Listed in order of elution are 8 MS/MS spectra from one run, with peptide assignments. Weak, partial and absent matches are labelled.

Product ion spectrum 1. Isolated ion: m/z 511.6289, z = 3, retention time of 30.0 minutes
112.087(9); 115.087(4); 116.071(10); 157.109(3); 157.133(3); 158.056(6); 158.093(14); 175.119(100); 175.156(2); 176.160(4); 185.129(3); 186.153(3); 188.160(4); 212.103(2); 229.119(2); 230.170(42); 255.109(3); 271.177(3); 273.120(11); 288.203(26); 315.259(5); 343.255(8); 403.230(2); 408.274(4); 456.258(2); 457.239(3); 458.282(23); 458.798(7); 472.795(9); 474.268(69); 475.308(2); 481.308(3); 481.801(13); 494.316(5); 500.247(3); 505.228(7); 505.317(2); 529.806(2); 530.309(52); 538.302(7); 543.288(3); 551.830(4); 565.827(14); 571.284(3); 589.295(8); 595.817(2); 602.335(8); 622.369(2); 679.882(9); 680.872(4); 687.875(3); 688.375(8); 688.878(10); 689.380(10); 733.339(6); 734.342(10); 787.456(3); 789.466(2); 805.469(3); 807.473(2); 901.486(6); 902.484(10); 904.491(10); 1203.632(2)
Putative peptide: (+229.16)-LDK(+229.16)EN(+0.98)AIDR
ID confidence: 50%
Not ruled out: (+229.16)-LDK(+229.16)EN(+0.98)ALDR, probability 50%
Leucine and isoleucine cannot be told apart here.
Precursor neutral mass: 1531.865 Da
Annotation, assuming the first:
m/z 175.119: y_1
m/z 403.230: y_3
m/z 474.268: y_4
m/z 589.295: y_5
m/z 538.302: y_7^2
m/z 595.817: y_8^2
m/z 343.255: b_1
m/z 458.282: b_2
m/z 408.274: b_3^2
m/z 472.795: b_4^2
m/z 530.309: b_5^2
m/z 565.827: b_6^2
m/z 622.369: b_7^2
m/z 679.882: b_8^2
m/z 157.109: y_1-18
m/z 158.093: y_1-17
m/z 273.120: y_2-17
m/z 456.258: y_4-18
m/z 457.239: y_4-17
m/z 571.284: y_5-18
m/z 315.259: a_1
m/z 157.133: internal-AI-28
m/z 185.129: internal-AI
m/z 229.119: internal-ID
m/z 602.335: internal-DK(+229.16)E
m/z 112.087: R-17 immonium
m/z 230.170: intact tag

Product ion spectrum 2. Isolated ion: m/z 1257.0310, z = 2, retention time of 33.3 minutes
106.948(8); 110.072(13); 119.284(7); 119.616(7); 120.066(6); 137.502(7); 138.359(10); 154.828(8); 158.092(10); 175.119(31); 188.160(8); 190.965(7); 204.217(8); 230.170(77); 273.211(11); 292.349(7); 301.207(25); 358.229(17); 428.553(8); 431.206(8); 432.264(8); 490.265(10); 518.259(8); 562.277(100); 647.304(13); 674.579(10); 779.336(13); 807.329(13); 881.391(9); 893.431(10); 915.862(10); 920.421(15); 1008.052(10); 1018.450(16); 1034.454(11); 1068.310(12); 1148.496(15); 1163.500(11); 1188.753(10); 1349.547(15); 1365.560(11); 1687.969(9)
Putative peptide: (+229.16)-AGC(+57.02)EC(+57.02)LNESDEHGFDNC(+57.02)LR at M+1
ID confidence: 99%
Not ruled out: nothing close
Matched intensity: 70%; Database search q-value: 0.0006; Source protein: Thioredoxin-like protein 1 (Txnl1, Q8CDN6); Location: 133-151; Precursor neutral mass: 2512.047 Da (M+1 peak)
Annotation:
m/z 175.119: y_1
m/z 562.277: y_4
m/z 881.391: y_7
m/z 1018.450: y_8
m/z 1349.547: y_11
m/z 301.207: b_1
m/z 358.229: b_2
m/z 518.259: b_3
m/z 647.304: b_4
m/z 807.329: b_5
m/z 920.421: b_6
m/z 1034.454: b_7
m/z 1163.500: b_8
m/z 1365.560: b_10
m/z 158.092: y_1-17
m/z 431.206: y_3-17
m/z 273.211: a_1
m/z 490.265: a_3
m/z 779.336: a_5
m/z 110.072: H immonium
m/z 230.170: intact tag

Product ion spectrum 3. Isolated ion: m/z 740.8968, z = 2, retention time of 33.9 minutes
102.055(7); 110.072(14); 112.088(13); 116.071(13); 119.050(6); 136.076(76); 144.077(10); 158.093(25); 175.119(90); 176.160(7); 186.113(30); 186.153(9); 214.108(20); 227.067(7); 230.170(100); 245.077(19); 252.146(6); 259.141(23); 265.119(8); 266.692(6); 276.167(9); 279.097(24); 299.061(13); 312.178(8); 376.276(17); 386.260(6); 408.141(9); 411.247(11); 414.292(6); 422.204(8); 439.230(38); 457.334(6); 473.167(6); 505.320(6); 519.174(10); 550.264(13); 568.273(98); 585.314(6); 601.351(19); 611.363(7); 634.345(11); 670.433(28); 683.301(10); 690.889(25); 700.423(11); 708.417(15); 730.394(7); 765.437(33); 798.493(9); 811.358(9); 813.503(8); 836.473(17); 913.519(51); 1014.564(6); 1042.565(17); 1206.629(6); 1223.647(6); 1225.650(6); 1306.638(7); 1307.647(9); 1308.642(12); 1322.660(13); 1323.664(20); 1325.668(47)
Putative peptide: (+229.16)-IVK(+100.02)QDEYTR
ID confidence: 90%
Not ruled out: nothing close
Precursor error: +1.2 ppm; Matched intensity: 57%; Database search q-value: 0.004; Source protein: Titin (Ttn, A2ASS6); Location: 8204-8212; Precursor neutral mass: 1479.779 Da
Annotation:
m/z 175.119: y_1
m/z 276.167: y_2
m/z 439.230: y_3
m/z 568.273: y_4
m/z 683.301: y_5
m/z 811.358: y_6
m/z 670.433: b_3
m/z 798.493: b_4
m/z 913.519: b_5
m/z 1042.565: b_6
m/z 158.093: y_1-17
m/z 259.141: y_2-17
m/z 422.204: y_3-17
m/z 550.264: y_4-18
m/z 1014.564: a_6
m/z 227.067: internal-DE-18
m/z 245.077: internal-DE
m/z 265.119: internal-YT
m/z 408.141: internal-DEY
m/z 102.055: E immonium
m/z 112.088: R-17 immonium
m/z 136.076: Y immonium
m/z 230.170: intact tag

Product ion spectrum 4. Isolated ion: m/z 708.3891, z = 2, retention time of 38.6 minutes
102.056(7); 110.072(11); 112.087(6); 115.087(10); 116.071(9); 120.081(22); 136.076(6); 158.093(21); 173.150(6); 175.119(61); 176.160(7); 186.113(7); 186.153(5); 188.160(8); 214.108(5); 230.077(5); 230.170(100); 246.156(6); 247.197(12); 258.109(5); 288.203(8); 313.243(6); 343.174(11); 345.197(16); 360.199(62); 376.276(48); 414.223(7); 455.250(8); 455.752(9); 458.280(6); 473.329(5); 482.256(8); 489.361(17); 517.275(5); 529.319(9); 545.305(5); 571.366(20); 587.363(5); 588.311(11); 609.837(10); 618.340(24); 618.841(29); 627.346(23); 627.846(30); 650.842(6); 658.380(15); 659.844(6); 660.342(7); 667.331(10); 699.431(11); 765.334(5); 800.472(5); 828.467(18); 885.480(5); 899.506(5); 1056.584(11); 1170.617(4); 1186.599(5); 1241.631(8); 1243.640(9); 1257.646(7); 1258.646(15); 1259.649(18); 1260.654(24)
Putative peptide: (+229.16)-LK(+100.02)QEIDNAR
ID confidence: 90%
Not ruled out: nothing close
Precursor error: +1.2 ppm; Matched intensity: 40%; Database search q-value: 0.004; Source protein: Homer protein homolog 1 (Homer1, Q9Z2Y3); Location: 282-290; Precursor neutral mass: 1414.764 Da
Annotation:
m/z 175.119: y_1
m/z 246.156: y_2
m/z 360.199: y_3
m/z 588.311: y_5
m/z 571.366: b_2
m/z 699.431: b_3
m/z 828.467: b_4
m/z 1056.584: b_6
m/z 1170.617: b_7
m/z 158.093: y_1-17
m/z 343.174: y_3-17
m/z 800.472: a_4
m/z 102.056: E immonium
m/z 112.087: R-17 immonium
m/z 230.170: intact tag

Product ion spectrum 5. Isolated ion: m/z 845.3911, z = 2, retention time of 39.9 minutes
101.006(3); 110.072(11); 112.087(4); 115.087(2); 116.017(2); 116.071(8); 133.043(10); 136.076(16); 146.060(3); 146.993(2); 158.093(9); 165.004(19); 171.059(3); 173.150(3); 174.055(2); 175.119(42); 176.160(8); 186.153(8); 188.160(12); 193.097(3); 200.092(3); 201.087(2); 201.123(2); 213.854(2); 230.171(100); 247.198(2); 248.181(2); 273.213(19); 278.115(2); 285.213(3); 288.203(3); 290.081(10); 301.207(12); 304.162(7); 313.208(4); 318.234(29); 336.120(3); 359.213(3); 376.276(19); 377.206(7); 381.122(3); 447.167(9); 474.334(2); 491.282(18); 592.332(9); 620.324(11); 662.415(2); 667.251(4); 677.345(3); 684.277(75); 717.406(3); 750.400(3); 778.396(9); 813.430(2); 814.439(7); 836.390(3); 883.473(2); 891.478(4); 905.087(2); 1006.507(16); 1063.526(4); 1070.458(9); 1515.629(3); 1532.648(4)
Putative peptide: (+229.16)-AW(+3.99)EGTLDGYC(+57.02)ER
ID confidence: 90%
Not ruled out: nothing close
Precursor error: +0.5 ppm; Matched intensity: 67%; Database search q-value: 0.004; Precursor neutral mass: 1688.768 Da
Annotation:
m/z 175.119: y_1
m/z 304.162: y_2
m/z 684.277: y_5
m/z 1070.458: y_9
m/z 301.207: b_1
m/z 491.282: b_2
m/z 620.324: b_3
m/z 677.345: b_4
m/z 778.396: b_5
m/z 891.478: b_6
m/z 1006.507: b_7
m/z 1063.526: b_8
m/z 158.093: y_1-17
m/z 447.167: y_3-17
m/z 667.251: y_5-17
m/z 273.213: a_1
m/z 592.332: a_3
m/z 750.400: a_5
m/z 836.390: p-18^2
m/z 290.081: internal-C(+57.02)E
m/z 336.120: internal-DGY
m/z 381.122: internal-GYC(+57.02)
m/z 112.087: R-17 immonium
m/z 133.043: C(cam) immonium
m/z 136.076: Y immonium
m/z 230.171: intact tag

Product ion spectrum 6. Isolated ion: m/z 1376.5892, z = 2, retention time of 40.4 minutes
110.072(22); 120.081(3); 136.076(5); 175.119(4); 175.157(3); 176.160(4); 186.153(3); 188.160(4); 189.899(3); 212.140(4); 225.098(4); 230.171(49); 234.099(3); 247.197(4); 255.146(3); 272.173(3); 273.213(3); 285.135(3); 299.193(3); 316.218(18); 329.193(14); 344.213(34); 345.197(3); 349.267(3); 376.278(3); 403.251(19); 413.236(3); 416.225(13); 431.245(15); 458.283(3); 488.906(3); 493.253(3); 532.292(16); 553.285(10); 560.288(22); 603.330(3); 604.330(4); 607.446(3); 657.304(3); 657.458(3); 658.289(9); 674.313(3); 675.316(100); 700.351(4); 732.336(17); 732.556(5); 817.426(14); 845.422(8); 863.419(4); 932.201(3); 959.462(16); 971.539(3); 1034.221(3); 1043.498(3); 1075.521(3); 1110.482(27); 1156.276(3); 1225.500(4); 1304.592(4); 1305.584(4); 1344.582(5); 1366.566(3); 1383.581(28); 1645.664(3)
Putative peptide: (+229.16)-NSEDGLNM(+15.99)FDGTDSC(+57.02)YFHSGPR at M+1
ID confidence: 99%
Not ruled out: nothing close
Matched intensity: 84%; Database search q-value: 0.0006; Precursor neutral mass: 2751.164 Da (M+1 peak)
Annotation:
m/z 175.119: y_1
m/z 272.173: y_2
m/z 329.193: y_3
m/z 416.225: y_4
m/z 553.285: y_5
m/z 700.351: y_6
m/z 863.419: y_7
m/z 1110.482: y_9
m/z 1225.500: y_10
m/z 1383.581: y_12
m/z 1645.664: y_14
m/z 344.213: b_1
m/z 431.245: b_2
m/z 560.288: b_3
m/z 675.316: b_4
m/z 732.336: b_5
m/z 845.422: b_6
m/z 959.462: b_7
m/z 255.146: y_2-17
m/z 413.236: b_2-18
m/z 657.304: b_4-18
m/z 658.289: b_4-17
m/z 1304.592: b_10-64
m/z 316.218: a_1
m/z 403.251: a_2
m/z 532.292: a_3
m/z 817.426: a_6
m/z 225.098: internal-HS
m/z 285.135: internal-FH
m/z 110.072: H immonium
m/z 120.081: F immonium
m/z 136.076: Y immonium
m/z 230.171: intact tag
m/z 1305.584: b_10-64 13C

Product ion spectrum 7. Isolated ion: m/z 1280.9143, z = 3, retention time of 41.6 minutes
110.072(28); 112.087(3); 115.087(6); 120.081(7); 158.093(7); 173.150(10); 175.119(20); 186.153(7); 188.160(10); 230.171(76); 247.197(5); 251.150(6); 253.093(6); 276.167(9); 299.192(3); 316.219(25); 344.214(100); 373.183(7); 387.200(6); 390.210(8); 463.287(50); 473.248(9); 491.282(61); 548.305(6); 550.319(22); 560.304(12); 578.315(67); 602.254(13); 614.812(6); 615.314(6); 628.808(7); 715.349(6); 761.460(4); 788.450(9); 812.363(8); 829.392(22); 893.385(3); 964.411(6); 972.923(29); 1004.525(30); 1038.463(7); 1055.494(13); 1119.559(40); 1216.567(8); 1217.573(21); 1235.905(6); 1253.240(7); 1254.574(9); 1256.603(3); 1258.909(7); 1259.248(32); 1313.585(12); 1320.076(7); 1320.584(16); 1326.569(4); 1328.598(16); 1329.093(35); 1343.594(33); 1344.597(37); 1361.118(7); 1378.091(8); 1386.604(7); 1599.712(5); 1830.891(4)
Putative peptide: (+229.16)-NFSPLTDDHLFQADRENSDSSNPENQNM(+15.99)NTR at M+2
ID confidence: 85%
Not ruled out: other, probability 15%
Matched intensity: 73%; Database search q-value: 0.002; Source protein: Protein phosphatase 1 regulatory subunit 3A (Ppp1r3a, Q99MR9); Location: 597-627; Precursor neutral mass: 3839.721 Da (M+2 peak)
Annotation:
m/z 175.119: y_1
m/z 276.167: y_2
m/z 390.210: y_3
m/z 893.385: y_7
m/z 344.214: b_1
m/z 491.282: b_2
m/z 578.315: b_3
m/z 788.450: b_5
m/z 1004.525: b_7
m/z 1119.559: b_8
m/z 1256.603: b_9
m/z 628.808: b_9^2
m/z 1830.891: b_14
m/z 1216.567: b_19^2
m/z 158.093: y_1-17
m/z 373.183: y_3-17
m/z 473.248: y_4-64
m/z 715.349: y_6-64
m/z 829.392: y_7-64
m/z 1055.494: y_9-64
m/z 1343.594: y_12-64
m/z 560.304: b_3-18
m/z 316.219: a_1
m/z 463.287: a_2
m/z 550.319: a_3
m/z 1258.909: p-64^3
m/z 251.150: internal-HL
m/z 253.093: internal-DH
m/z 110.072: H immonium
m/z 112.087: R-17 immonium
m/z 120.081: F immonium
m/z 230.171: intact tag
m/z 1259.248: p-64^3 13C
m/z 1344.597: y_12-64 13C

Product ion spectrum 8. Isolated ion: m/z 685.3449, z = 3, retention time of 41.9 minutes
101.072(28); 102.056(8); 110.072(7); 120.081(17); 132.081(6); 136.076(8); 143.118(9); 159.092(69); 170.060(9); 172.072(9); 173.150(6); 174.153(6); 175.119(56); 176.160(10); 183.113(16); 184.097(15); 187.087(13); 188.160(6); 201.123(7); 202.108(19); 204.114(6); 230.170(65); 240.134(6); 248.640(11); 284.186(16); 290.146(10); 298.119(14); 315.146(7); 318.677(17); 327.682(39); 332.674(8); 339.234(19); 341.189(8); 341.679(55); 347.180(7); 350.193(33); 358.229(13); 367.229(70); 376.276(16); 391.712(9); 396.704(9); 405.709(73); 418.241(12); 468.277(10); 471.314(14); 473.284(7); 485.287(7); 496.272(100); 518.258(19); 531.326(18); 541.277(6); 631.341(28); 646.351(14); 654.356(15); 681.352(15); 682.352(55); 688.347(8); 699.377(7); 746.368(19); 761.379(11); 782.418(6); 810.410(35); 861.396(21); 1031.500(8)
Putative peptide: (+229.16)-HEWQVNGLDDIK(+100.02)DR
ID confidence: 80%
Not ruled out: other, probability 20%
Precursor neutral mass: 2053.013 Da
Annotation:
m/z 175.119: y_1
m/z 290.146: y_2
m/z 518.258: y_3
m/z 631.341: y_4
m/z 746.368: y_5
m/z 861.396: y_6
m/z 1031.500: y_8
m/z 367.229: b_1
m/z 496.272: b_2
m/z 248.640: b_2^2
m/z 682.352: b_3
m/z 341.679: b_3^2
m/z 810.410: b_4
m/z 405.709: b_4^2
m/z 332.674: b_3-18^2
m/z 396.704: b_4-18^2
m/z 339.234: a_1
m/z 468.277: a_2
m/z 654.356: a_3
m/z 782.418: a_4
m/z 172.072: internal-NG
m/z 315.146: internal-WQ
m/z 101.072: Q immonium
m/z 102.056: E immonium
m/z 110.072: H immonium
m/z 159.092: W immonium
m/z 230.170: intact tag

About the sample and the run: Sample origin: Mus musculus. Sample conditions: strain: C57BL/6 background; material: tibialis anterior muscle; health: mixed: healthy and Duchenne muscular dystrophy models; multiplexed genotypes: wild type, mdx, mdx52 (3 mice each); fraction: IEF fraction 25. Cleaved with trypsin. Instrument used: Q Exactive. Fragmentation used: HCD.